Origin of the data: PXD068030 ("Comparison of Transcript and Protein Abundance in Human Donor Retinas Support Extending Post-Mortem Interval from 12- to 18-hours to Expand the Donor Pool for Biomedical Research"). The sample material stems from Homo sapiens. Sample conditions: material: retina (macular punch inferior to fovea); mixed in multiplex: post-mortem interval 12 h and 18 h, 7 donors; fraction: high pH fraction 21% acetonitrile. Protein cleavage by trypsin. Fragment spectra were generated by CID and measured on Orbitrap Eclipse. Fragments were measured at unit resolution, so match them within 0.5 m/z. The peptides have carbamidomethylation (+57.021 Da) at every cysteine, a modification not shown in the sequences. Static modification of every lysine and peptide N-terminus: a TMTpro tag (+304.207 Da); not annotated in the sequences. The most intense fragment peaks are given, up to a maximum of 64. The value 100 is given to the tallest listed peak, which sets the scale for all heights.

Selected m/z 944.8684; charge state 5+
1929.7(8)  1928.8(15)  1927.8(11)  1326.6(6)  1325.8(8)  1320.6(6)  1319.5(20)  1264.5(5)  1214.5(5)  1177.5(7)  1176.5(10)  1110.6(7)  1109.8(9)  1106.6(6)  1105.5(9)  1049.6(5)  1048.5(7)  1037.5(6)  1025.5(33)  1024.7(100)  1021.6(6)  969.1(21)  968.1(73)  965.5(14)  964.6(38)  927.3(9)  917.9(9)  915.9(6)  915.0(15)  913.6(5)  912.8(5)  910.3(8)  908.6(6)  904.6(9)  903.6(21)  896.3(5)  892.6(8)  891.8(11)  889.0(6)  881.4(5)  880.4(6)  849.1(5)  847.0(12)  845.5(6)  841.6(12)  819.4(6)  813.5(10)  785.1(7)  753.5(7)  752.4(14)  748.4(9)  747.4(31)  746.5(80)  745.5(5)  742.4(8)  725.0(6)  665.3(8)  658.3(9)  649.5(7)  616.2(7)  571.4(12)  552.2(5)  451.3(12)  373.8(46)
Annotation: 451.3 -> y1 +K, 552.2 -> y2 +T, 649.5 -> y3 +P, 746.5 -> y4 +P, 373.8 -> y4^2, 845.5 -> y5 +V, 785.1 -> y12^2, 813.5 -> y13^2 +G, 849.1 -> y14^2 +A, 1105.5 -> b8, 1319.5 -> b10 +DV, 847.0 -> b13^2 +EED, 903.6 -> b14^2 +L, 968.1 -> b15^2 +E, 1024.7 -> b16^2 +L, 747.4 -> y4 13C, 1106.6 -> b8 13C, 1320.6 -> b10 13C
Best hit: GQEEGGGWDVEEDLELPPELDISPGAAGGAEDGFFVPPTK
Reliability: probable
Mods: only the fixed ones; Chemical formula: C198[13C]14H317N45[15N]4O72; Monoisotopic mass: 4719.3001 Da; Mass error: +1.2 ppm; Share of listed intensity explained: 51%; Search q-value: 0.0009; Protein: Coatomer subunit alpha (COPA, P53621); Neutral mass: 4719.306 Da